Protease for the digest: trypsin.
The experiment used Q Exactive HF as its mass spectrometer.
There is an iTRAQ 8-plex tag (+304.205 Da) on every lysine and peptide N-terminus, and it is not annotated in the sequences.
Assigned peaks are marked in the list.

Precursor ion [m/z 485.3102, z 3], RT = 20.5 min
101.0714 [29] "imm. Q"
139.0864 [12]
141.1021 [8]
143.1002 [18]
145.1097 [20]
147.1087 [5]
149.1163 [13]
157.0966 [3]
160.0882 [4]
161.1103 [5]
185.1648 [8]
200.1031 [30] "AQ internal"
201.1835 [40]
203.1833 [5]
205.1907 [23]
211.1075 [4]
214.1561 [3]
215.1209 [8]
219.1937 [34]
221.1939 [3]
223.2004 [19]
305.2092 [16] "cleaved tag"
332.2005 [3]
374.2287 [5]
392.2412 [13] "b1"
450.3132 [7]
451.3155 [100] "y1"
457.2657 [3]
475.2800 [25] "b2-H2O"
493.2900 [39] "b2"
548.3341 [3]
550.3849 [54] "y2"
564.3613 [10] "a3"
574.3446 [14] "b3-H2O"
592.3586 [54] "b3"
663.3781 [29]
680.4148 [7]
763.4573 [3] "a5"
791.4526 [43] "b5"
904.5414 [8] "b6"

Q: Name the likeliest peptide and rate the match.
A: STVAQLVK
Est. probability: 99%

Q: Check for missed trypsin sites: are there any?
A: None were missed.